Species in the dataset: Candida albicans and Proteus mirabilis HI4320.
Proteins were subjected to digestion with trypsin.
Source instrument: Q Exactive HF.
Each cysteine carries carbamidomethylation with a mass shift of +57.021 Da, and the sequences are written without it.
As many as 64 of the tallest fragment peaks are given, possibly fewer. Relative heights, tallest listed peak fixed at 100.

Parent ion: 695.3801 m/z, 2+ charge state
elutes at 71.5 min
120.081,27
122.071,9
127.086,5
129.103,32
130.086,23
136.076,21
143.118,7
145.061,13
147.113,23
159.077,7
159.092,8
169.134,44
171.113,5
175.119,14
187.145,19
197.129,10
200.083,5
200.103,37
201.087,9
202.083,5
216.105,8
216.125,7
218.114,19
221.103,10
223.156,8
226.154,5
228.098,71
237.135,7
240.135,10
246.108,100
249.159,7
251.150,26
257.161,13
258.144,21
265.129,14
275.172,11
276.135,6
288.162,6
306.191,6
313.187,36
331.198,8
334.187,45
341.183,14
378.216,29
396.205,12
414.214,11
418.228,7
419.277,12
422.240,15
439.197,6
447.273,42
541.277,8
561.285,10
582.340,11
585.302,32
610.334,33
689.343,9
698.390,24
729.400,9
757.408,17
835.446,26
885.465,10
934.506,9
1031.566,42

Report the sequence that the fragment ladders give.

With m/z 695.3801 and charge 2+, the precursor has a neutral mass of 1388.746 Da.

From the C-terminus, the y series, with water plus one proton (19.018) as its origin:
y1 147.113: +128.095 = K
y2 275.172: +128.059 = Q
y3 422.240: +147.068 = F
y4 585.302: +163.062 = Y
y5 698.390: +113.088 = L/I
y6 835.446: +137.056 = H
y7 934.506: +99.060 = V
y8 1031.566: +97.060 = P
From the end of the y ladder to the whole peptide (MH+): 358.19 = a stretch that the mass alone does not identify

Take a proton (1.007) as the start and read the b series from the N-terminus:
b2 145.061: +144.054 = a gap that fits G + S (order open)
b3 246.108: +101.047 = T

From b 246.108, y 1031.566 and the neutral mass: 113.09 = L/I

From these steps alone: [gap 144.054]TLPVHLYFQK. L is written for L/I.

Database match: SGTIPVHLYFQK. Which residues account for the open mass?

SG weighs 144.053, for the gap of 144.054.
Whole peptide: calculated 1388.745 Da, measured 1388.746.

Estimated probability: 99%
Matched peaks: 246.108 -> b3 | 228.098 -> b3-H2O | 334.187 -> int(PVH) | 169.134 -> int(PV-CO) | 447.273 -> int(IPVH) | 1031.566 -> y8 | 610.334 -> int(PVHLY) | 585.302 -> y4 | 129.103 -> y1-H2O | 120.081 -> Imm-F | 251.150 -> int(HL) | 835.446 -> y6 | 698.390 -> y5 | 130.086 -> y1-NH3 | 147.113 -> y1 | 258.144 -> y2-NH3 | 136.076 -> Imm-Y | 218.114 -> a3 | 757.408 -> int(PVHLYF) | 422.240 -> y3 | 341.183 -> b4-H2O | 257.161 -> y2-H2O | 145.061 -> b2 | 414.214 -> int(HLY) | 275.172 -> y2 | 197.129 -> int(PV) | 561.285 -> int(HLYF) | 934.506 -> y7 | 223.156 -> int(HL-CO) | 237.135 -> int(VH) | 418.228 -> y6²⁺ | 159.077 -> int(GT) | 276.135 -> int(FQ) | 439.197 -> int(YFQ)